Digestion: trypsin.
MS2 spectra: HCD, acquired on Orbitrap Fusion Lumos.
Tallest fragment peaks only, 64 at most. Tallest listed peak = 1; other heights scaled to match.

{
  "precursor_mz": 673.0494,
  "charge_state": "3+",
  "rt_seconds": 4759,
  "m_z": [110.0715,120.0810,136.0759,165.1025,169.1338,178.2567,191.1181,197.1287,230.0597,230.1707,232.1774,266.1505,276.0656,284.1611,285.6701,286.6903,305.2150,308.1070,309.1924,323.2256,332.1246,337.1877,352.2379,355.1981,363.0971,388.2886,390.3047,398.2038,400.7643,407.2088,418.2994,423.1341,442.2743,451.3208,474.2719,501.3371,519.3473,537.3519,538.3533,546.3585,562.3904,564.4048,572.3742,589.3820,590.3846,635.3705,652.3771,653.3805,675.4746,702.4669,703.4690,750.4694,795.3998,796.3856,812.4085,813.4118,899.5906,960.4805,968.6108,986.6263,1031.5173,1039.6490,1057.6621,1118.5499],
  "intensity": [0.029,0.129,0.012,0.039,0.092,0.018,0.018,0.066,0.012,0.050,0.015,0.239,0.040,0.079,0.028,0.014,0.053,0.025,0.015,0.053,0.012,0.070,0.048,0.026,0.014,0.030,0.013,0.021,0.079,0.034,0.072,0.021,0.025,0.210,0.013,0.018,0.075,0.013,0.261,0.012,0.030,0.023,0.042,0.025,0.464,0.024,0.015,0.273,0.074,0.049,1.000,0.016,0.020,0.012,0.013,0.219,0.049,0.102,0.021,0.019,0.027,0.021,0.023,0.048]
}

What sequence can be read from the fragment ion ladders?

Precursor m/z 673.0494, charge 3+, neutral mass 2016.126 Da.

y series, read from the C-terminus, beginning at water plus a proton (19.018):
y1 451.3208: +432.3030 = K(+304.21)
y2 538.3533: +87.0325 = S
y3 653.3805: +115.0272 = D
y4 813.4118: +160.0313 = C(+57.02)
y5 960.4805: +147.0687 = F
y6 1031.5173: +71.0368 = A
y7 1118.5499: +87.0326 = S
Whole peptide (MH+) minus the last y ion: 898.58 = an unread stretch

We read the b series from the N-terminus, starting from a proton (1.007):
b1 418.2994: +417.2921 = L/I with the terminal +304.21
b2 519.3473: +101.0479 = T
b3 590.3846: +71.0373 = A
b4 703.4690: +113.0844 = L/I
b6 899.5906: +196.1216 = a gap, perhaps P + V
b7 986.6263: +87.0357 = S
b8 1057.6621: +71.0358 = A

Combined: (+304.21)-LTAL<gap 196.1216>SAFC(+57.02)DSK(+304.21). These steps give only the mass of each gap. L is written for L/I.

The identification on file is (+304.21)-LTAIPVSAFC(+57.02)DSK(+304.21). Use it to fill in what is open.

- PV: calculated 196.121, observed 196.1216
The whole peptide comes to 2016.121 Da, against 2016.126 measured.

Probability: 99%
Marked peaks:
451.3208: y1
538.3533: y2
653.3805: y3
813.4118: y4
407.2088: y4++
960.4805: y5
1031.5173: y6
1118.5499: y7
418.2994: b1
519.3473: b2
590.3846: b3
703.4690: b4
899.5906: b6
986.6263: b7
1057.6621: b8
635.3705: y3-H2O
795.3998: y4-H2O
796.3856: y4-NH3
398.2038: y4-H2O++
501.3371: b2-H2O
572.3742: b3-H2O
968.6108: b7-H2O
1039.6490: b8-H2O
390.3047: a1
562.3904: a3
675.4746: a4
169.1338: internal PV-CO
197.1287: internal PV
266.1505: internal PVS-H2O
276.0656: internal C(+57.02)D
284.1611: internal PVS
308.1070: internal FC(+57.02)
355.1981: internal PVSA
363.0971: internal C(+57.02)DS
423.1341: internal FC(+57.02)D
120.0810: immonium F
305.2150: tag ion